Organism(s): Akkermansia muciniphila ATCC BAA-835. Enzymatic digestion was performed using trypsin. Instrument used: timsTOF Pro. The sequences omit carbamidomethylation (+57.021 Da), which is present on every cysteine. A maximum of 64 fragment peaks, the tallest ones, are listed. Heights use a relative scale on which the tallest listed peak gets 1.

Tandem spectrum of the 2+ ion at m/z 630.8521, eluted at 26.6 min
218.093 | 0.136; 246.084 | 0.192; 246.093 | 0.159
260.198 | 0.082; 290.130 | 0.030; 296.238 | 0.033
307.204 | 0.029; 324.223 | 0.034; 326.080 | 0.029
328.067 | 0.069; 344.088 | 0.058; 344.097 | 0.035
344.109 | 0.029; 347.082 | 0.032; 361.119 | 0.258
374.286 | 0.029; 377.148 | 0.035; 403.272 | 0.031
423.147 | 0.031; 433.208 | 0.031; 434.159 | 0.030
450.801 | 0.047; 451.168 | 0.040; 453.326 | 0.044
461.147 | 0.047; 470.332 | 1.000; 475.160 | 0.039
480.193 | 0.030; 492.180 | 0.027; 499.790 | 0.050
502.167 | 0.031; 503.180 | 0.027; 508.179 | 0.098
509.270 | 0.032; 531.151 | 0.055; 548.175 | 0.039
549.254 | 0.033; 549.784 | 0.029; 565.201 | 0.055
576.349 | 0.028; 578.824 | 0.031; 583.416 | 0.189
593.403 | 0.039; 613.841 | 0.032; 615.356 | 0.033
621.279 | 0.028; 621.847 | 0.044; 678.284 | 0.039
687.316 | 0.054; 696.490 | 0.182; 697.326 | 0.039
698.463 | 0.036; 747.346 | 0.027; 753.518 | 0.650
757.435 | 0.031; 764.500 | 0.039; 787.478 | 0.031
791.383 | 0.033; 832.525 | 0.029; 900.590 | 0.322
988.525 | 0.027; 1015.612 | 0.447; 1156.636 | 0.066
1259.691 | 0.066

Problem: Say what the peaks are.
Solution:
ion	m/z
a2	218.093
b2	246.093
y2	260.198
b3-NH3	344.088
b3	361.119
DFGL internal	433.208
y8^2+	450.801
y4	470.332
a4	480.193
y9-NH3^2+	499.790
b4	508.179
b5-NH3	548.175
b5	565.201
y5	583.416
p-H2O^2+	621.847
b6	678.284
y6	696.490
y7	753.518
b7	791.383
y8	900.590
y9	1015.612

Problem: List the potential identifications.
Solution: NMDFGLLPLLK (prob. 99%)

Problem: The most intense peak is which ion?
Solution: m/z 470.332 is due to y4, that is, the last 4 residues (PLLK), charge 1+.

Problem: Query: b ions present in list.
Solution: b2, b3, b4, b5, b6 and b7.